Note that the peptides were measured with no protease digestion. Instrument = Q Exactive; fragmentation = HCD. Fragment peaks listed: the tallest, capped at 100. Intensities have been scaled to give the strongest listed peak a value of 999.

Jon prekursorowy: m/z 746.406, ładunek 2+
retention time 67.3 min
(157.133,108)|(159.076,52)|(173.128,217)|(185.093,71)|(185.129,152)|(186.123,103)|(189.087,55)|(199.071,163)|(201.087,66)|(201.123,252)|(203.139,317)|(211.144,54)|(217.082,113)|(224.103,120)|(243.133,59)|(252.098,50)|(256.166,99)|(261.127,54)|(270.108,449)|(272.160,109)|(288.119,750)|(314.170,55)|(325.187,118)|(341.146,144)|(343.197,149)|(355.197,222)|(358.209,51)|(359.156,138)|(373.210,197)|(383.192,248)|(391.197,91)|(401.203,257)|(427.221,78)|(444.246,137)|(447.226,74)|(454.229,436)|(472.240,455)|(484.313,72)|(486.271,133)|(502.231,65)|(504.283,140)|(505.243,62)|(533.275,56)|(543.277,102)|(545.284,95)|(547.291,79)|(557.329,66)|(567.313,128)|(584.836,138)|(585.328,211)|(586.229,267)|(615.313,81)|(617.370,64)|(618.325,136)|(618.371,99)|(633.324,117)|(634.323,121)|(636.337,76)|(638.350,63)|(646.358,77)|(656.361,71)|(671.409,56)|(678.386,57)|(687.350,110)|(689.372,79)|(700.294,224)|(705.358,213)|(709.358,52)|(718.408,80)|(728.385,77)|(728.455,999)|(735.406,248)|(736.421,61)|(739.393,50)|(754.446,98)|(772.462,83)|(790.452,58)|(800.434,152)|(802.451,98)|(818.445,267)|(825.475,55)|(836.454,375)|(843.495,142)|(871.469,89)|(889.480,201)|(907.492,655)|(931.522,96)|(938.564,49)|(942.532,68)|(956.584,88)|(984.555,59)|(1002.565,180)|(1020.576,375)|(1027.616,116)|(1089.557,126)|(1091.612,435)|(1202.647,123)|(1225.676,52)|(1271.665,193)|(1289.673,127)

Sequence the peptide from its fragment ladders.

With a charge of 2+, the precursor at m/z 746.406 amounts to 1490.797 Da as a neutral molecule.

y ladder from the C-terminus, baseline water + proton = 19.018:
y2 203.139: +184.121 = a gap that may be A + L/I (this step gives no order)
y? 678.386: +475.247 = a gap that this step does not resolve
y? 735.406: +57.020 = G
y? 836.454: +101.048 = T
y? 907.492: +71.038 = A
y? 1020.576: +113.084 = L/I
y? 1091.612: +71.036 = A
Delta mass, final y ion to intact peptide (MH+): 400.19 = a gap that this step does not resolve

With a proton (1.007) as the starting point, the b ladder from the N-terminus reads:
b2 217.082: +216.075 = a gap that may be C + L/I, or D + T, or E + S (this step gives no order)
b3 288.119: +71.037 = A
b4 401.203: +113.084 = L/I
b5 472.240: +71.037 = A
b6 585.328: +113.088 = L/I
b7 656.361: +71.033 = A
b? 942.532: +286.171 = a gap that this step does not resolve
b? 1089.557: +147.025 = M(+15.99)
b? 1202.647: +113.090 = L/I
b? 1289.673: +87.026 = S
Delta mass, final b ion to full peptide (MH+ minus water): 184.12 = a gap that may be A + L/I (this step gives no order)

Given the precursor mass, the b ion at 942.532 and the y ion at 678.386 break bonds that are 128.11 apart: K

Together the steps give [216.075 Da]ALALATGKM(+15.99)LS[184.121 Da], with each open stretch written as its mass. L stands for leucine or isoleucine, which have the same mass.

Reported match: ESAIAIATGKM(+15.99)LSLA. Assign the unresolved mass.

The gap of 216.075 is ES, calculated 216.075.
The gap of 184.121 is LA, calculated 184.121.
The whole peptide comes to 1490.801 Da, against 1490.797 measured.

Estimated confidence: 99%
Explained peaks:
159.076 SA internal
173.128 LS-CO internal
185.129 y2-H2O
186.123 GK internal
189.087 a2
199.071 b2-H2O
201.123 LS internal
203.139 y2
217.082 b2
256.166 AIA internal
261.127 M(+15.99)L internal
270.108 b3-H2O
272.160 y3-H2O
288.119 b3
343.197 SAIA internal
358.209 ATGK internal
373.210 a4
383.192 b4-H2O
401.203 b4
444.246 a5
454.229 b5-H2O
472.240 b5
545.284 b11++
557.329 a6
567.313 b6-H2O
585.328 b6
636.337 b13-H2O++
638.350 b7-H2O
656.361 b7
671.409 y7-CH4SO
678.386 y6
735.406 y7
739.393 b8-H2O
772.462 y8-CH4SO
818.445 y8-H2O
836.454 y8
843.495 y9-CH4SO
889.480 y9-H2O
907.492 y9
942.532 b10
1002.565 y10-H2O
1020.576 y10
1027.616 y11-CH4SO
1089.557 b11
1091.612 y11
1202.647 b12
1225.676 b13-CH4SO
1271.665 b13-H2O
1289.673 b13